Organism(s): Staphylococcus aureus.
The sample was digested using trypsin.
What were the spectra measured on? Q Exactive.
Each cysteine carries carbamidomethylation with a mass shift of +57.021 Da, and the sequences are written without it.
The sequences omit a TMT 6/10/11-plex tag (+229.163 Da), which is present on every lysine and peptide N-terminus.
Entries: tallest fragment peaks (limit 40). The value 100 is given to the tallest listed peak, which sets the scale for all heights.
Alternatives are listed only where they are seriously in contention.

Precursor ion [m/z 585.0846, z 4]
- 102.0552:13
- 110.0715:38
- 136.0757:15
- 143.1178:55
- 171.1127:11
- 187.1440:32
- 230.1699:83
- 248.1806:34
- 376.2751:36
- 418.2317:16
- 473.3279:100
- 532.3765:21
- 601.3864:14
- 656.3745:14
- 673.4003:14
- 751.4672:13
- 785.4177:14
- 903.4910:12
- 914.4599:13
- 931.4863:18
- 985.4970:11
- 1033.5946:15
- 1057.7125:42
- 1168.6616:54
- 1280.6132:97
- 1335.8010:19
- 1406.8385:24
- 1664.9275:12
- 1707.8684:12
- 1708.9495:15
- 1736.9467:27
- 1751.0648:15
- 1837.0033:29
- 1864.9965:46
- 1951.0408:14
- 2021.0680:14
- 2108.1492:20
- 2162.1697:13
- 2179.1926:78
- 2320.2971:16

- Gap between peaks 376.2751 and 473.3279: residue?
  Gap of 97.0528 observed, consistent with residue mass 97.0528 for proline (P).

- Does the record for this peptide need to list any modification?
  No, none to report.

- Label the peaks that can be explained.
  imm. E 102.0552
imm. Y 136.0757
intact tag 230.1699
y1 376.2751
b2 418.2317
y2 473.3279
y3 601.3864
b4-NH3 656.3745
b4 673.4003
b5-NH3 785.4177
a6 903.4910
b6-NH3 914.4599
b6 931.4863
b7-NH3 985.4970
y5 1057.7125
b9 1280.6132
y7 1335.8010
y8 1406.8385
y10 1664.9275
a11 1708.9495
b11 1736.9467
a12 1837.0033
b12 1864.9965

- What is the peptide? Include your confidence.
  GMVREEAYDKVQPK
Confidence: almost certain
Lower-ranked matches: none close

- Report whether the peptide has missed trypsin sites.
  Number missed: 2, directly after R4 and K10.